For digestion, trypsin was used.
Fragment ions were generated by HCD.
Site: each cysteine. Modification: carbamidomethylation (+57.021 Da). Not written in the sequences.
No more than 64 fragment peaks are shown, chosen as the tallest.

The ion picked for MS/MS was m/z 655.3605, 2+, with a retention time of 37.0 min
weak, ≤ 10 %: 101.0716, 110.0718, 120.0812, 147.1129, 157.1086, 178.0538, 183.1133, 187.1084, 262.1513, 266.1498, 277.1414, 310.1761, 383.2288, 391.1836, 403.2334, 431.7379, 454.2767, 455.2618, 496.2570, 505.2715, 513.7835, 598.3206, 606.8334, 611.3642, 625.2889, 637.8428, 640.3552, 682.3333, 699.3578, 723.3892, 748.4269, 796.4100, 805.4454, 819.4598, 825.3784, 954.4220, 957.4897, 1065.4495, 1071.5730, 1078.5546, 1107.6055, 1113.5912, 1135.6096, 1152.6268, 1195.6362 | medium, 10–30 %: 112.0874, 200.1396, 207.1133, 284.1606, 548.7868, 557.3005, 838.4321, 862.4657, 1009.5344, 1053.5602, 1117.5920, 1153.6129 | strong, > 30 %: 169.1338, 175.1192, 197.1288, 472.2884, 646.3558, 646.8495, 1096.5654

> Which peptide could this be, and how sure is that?
PVSFGGHRPLSR - firm

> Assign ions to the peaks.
{"110.07": "imm. H", "112.09": "imm. R-NH3", "120.08": "imm. F", "157.11": "y1-H2O", "169.13": "a2", "175.12": "y1", "187.11": "int. VS", "197.13": "b2", "262.15": "y2", "266.15": "b3-H2O", "284.16": "b3", "383.23": "y6++", "431.74": "y8-NH3++", "454.28": "y4-H2O", "455.26": "y4-NH3", "472.29": "y4", "505.27": "y9-NH3++", "513.78": "y9++", "548.79": "y10-NH3++", "557.30": "y10++", "598.32": "y11-NH3++", "606.83": "y11++", "611.36": "y5-NH3", "646.36": "parent-H2O++", "646.85": "parent-NH3++", "682.33": "b7", "748.43": "y6-NH3", "805.45": "y7-NH3", "838.43": "b8", "862.47": "y8-NH3", "1009.53": "y9-NH3", "1096.57": "y10-NH3", "1107.61": "a11", "1113.59": "y10", "1117.59": "b11-H2O", "1135.61": "b11", "1195.64": "y11-NH3"}

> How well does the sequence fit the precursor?
By calculation the m/z is 655.3598, which means an error of +1.0 ppm.

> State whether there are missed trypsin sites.
There are none.